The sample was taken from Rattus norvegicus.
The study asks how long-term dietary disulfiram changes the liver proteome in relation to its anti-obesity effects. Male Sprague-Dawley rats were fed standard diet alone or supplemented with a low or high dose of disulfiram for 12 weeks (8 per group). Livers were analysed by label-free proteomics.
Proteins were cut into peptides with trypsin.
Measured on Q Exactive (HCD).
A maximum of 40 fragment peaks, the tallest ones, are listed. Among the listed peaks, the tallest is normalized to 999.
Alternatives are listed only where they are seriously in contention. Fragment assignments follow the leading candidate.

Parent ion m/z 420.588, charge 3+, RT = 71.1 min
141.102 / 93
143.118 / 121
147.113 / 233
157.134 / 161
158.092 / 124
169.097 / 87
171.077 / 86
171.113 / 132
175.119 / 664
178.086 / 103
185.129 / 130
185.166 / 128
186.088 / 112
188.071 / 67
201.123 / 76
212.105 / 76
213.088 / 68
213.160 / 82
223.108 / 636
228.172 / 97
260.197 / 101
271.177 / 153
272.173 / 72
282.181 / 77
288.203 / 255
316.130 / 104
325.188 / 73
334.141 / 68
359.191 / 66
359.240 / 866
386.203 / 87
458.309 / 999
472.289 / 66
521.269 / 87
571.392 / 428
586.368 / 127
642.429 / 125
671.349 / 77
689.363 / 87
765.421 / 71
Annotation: y1 175.119, y2 288.203, y3 359.240, y4 458.309, y5 571.392, y6 642.429, b4 521.269, b6 689.363, y1-NH3 158.092, y2-NH3 271.177, b6-H2O 671.349, int. PA-CO 141.102, int. VA-CO 143.118, int. AL-CO 157.134, int. PA 169.097, int. VA 171.113, int. AL 185.129, int. LV-CO 185.166, int. LV 213.160, int. PAL 282.181
Top candidate: YKQTPALVALR
Posterior probability: 99%
PTMs: none
Chemical formula: C58H98N16O15
Calculated monoisotopic mass: 1258.7398 Da
Share of listed intensity explained: 67%
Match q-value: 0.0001
Precursor neutral mass: 1258.742 Da
Residues whose order the peaks leave open: Y1-T4